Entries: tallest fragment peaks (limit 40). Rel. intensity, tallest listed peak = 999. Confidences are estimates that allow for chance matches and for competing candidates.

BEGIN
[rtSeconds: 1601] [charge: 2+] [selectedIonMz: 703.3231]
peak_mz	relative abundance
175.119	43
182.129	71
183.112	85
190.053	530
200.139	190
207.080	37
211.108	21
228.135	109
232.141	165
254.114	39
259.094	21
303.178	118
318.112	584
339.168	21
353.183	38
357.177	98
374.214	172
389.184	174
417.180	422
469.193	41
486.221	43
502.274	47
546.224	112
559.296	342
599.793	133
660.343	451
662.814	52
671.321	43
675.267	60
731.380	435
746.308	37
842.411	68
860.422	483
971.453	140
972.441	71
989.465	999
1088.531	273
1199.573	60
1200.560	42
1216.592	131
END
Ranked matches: {"[Acetyl]-M[Oxidation]QVEEATGQAAGR": 0.99}
Modified residues: acetylation on the N-terminus and oxidation on M1
Elemental formula: C55H92N18O23S
Mass error: +0.9 ppm
Share of listed intensity explained: 95%
Cleavages seen: 12 of 12
Observed mass: 1404.632 Da
Order not fixed by the main ion series: none
Peak annotations: y1 175.119; b1 190.053; QV-CO internal 200.139; QV internal 228.135; y2 232.141; b2-CH4SO 254.114; EE internal 259.094; y3 303.178; b2 318.112; QVE-H2O internal 339.168; b3-CH4SO 353.183; QVE internal 357.177; y4 374.214; a3 389.184; b3 417.180; QVEE internal 486.221; y5 502.274; b4 546.224; y6 559.296; y12-H2O++ 599.793; y7 660.343; precursor-CH4SO++ 671.321; b5 675.267; y8 731.380; b6 746.308; y9-H2O 842.411; y9 860.422; y10-H2O 971.453; y10-NH3 972.441; y10 989.465; y11 1088.531; y12-NH3 1199.573; y12 1216.592

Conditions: The biological material was derived from Homo sapiens. The method of fragmentation was HCD.